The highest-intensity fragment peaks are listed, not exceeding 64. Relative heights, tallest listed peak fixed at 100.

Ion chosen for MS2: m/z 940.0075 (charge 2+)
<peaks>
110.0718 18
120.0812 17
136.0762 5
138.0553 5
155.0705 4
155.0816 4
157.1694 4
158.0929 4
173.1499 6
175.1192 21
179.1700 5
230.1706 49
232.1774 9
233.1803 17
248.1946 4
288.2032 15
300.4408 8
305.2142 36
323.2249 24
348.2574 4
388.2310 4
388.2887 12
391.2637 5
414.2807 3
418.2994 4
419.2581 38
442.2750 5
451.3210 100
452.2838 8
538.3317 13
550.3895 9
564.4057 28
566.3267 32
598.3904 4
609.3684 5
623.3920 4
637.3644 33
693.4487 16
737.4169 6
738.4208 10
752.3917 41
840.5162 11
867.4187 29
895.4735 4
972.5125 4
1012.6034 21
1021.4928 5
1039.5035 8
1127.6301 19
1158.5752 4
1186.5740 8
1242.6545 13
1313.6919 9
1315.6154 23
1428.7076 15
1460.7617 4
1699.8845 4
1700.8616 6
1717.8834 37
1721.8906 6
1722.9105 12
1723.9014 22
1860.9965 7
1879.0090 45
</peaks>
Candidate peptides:
* (tmtpro)-NFAN(deam)DATFEIK(tmtpro) (0.99)
Mass error: -0.8 ppm
Share of listed intensity explained: 60%
Cleavages seen: 9 of 10
Protein: Pyruvate dehydrogenase E1 component subunit alpha, somatic form, mitochondrial (PDHA1, P08559)
Protein positions: 29-39
Protein's organism: Homo sapiens
Fragment assignments: 120.08 imm. F, 305.21 tag ion, 391.26 a(1), 419.26 b(1), 451.32 y(1), 538.33 a(2), 564.41 y(2), 566.33 b(2), 609.37 a(3), 637.36 b(3), 693.45 y(3), 752.39 b(4), 840.52 y(4), 867.42 b(5), 1012.60 y(6), 1021.49 b(7)-18, 1039.50 b(7), 1127.63 y(7), 1158.58 a(8), 1186.57 b(8), 1242.65 y(8), 1313.69 y(9), 1315.62 b(9), 1428.71 b(10), 1460.76 y(10), 1879.01 precursor

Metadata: The biological source of the sample is Homo sapiens. The enzyme used for digestion was trypsin. Data were collected on Q Exactive HF-X. Multiply charged fragments may be listed at their singly charged m/z, since the data were charge-deconvoluted.